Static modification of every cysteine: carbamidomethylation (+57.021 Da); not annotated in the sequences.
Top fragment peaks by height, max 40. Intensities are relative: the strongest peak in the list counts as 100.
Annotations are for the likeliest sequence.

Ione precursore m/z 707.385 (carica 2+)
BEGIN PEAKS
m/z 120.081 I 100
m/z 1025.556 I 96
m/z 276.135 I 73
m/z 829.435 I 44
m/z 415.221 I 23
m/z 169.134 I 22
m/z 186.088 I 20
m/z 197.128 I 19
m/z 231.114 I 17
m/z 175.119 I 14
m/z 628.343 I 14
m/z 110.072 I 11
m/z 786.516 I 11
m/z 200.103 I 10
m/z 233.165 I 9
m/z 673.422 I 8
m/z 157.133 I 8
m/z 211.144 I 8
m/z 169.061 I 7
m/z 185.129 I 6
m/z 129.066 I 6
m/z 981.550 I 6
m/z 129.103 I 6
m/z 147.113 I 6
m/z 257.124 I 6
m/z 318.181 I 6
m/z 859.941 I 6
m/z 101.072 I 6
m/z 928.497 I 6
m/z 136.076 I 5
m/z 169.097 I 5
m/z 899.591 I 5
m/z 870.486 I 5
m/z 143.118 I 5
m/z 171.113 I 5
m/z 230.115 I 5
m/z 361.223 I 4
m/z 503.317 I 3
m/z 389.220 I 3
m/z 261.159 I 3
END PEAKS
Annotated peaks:
120.081	immonium F
1025.556	y9
276.135	b3
829.435	y7
415.221	y7++
169.134	internal-PV-CO
197.128	internal-PV
175.119	y1
233.165	internal-FL-CO
211.144	internal-LP
129.066	b2
101.072	a2
928.497	y8
143.118	internal-AV-CO
171.113	internal-AV
361.223	a4
389.220	b4
261.159	internal-FL
Proposed sequence: GAFLPVPLNCAVR [99%]
PTMs: only the fixed ones | Molecular formula: C64H104N18O16S | Matched intensity: 71% | Source protein: Phospholipid/glycerol acyltransferase (Pden_2936, A1B676) | Organism: Paracoccus denitrificans

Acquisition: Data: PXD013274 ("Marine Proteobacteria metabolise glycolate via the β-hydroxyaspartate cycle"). Taxonomy: Paracoccus denitrificans PD1222. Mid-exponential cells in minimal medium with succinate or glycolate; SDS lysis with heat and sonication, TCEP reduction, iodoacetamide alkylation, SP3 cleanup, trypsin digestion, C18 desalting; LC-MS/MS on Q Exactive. Recorded for this sample: strain: PD1222; material: cells; time: mid-exponential phase; extract: SDS lysate, tryptic peptides (SP3). The proteins had been digested by trypsin. The experiment used Q Exactive as its mass spectrometer.